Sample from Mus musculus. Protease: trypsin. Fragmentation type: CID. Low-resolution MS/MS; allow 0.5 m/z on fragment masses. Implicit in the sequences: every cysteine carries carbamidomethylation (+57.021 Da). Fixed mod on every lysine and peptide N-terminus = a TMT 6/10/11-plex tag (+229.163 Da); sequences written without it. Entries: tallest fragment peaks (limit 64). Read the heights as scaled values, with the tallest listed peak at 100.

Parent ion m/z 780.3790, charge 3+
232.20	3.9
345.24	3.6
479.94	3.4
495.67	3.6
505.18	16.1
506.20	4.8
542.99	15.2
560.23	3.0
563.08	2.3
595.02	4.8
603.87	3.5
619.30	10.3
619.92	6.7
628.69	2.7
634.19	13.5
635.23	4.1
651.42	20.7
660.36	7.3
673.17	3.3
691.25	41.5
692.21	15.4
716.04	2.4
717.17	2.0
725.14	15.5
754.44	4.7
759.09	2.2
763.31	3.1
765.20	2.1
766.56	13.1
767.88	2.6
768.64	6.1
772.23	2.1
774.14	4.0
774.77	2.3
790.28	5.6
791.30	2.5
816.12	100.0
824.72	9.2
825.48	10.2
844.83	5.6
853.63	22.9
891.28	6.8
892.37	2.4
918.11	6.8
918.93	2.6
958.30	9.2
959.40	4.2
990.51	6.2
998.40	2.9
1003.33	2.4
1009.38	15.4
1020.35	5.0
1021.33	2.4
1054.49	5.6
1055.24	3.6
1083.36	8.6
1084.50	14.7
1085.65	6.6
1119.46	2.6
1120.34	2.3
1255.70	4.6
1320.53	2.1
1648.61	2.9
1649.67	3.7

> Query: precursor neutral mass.
In daltons, 2338.115, from (m/z − 1.00728) × 3.

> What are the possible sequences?
SSETENIESLETVGECLGR, 99%

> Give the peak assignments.
y2 (232.20), y3 (345.24), y4 (505.18), y4 13C (506.20), b9^2 (603.87), y5 (634.19), y5 13C (635.23), b10-18^2 (651.42), b10^2 (660.36), y6-18 (673.17), y6 (691.25), y6 13C (692.21), b11^2 (725.14), b5 (763.31), b12-18^2 (766.56), y7-18 (772.23), y7 (790.28), y7 13C (791.30), b13-18^2 (816.12), b13^2 (824.72), b14^2 or y15^2 (853.63), y8 (891.28), y8 13C (892.37), b15^2 (918.11), b7 (990.51), y9 (1020.35), y9 13C (1021.33), b17^2 (1054.49), b18^2 (1083.36), b8 (1119.46), b8 13C (1120.34), b13 (1648.61)

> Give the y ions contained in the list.
y2, y3, y4, y5, y6, y7, y8 and y9.